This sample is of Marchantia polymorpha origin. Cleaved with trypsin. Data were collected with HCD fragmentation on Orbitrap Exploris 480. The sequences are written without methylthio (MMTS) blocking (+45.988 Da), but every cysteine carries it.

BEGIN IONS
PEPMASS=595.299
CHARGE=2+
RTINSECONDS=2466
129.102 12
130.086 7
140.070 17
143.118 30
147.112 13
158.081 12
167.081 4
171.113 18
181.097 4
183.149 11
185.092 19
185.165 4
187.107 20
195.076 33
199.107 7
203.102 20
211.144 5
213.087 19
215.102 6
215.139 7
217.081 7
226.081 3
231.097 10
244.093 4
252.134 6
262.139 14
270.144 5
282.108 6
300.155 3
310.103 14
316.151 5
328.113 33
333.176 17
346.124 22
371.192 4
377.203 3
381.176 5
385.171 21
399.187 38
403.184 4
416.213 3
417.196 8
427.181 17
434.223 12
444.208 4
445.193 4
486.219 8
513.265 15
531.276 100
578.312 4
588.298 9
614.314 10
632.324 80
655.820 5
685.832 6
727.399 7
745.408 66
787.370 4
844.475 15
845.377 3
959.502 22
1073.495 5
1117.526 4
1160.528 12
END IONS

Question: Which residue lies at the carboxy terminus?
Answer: K (lysine).

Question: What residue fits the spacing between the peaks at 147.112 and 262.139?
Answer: The distance between the peaks is 115.027, which fits the residue mass of aspartate (D), 115.027.

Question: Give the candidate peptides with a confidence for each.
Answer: {"ETDVITPTADK": "almost certain"}

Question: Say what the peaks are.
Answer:
129.102,y1-18
130.086,y1-17
147.112,y1
171.113,int(TP-28)
181.097,int(TP-18)
187.107,int(DV-28)
199.107,int(TP)
203.102,a2
213.087,b2-18
215.102,int(DV)
215.139,int(IT)
217.081,int(TD)
231.097,b2
252.134,int(PTA-18)
262.139,y2
270.144,int(PTA)
300.155,int(TPT)
316.151,y3-17
328.113,b3-18
333.176,y3
346.124,b3
371.192,int(TPTA)
385.171,int(PTAD)
416.213,y4-18
417.196,y4-17
427.181,b4-18
434.223,y4
445.193,b4
513.265,y5-18
531.276,y5
614.314,y6-18
632.324,y6
727.399,y7-18
745.408,y7
844.475,y8
959.502,y9

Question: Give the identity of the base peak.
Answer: The peak at m/z 531.276 comes from y5, that is, the last 5 residues (PTADK), charge 1+.

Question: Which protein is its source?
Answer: Uncharacterized protein (MARPO_0081s0068, A0A2R6WKH0), residues 2150 to 2160.

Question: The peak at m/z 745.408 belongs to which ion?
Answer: The peak at m/z 745.408 is assigned to y7, which represents the last 7 residues (ITPTADK), charge 1+.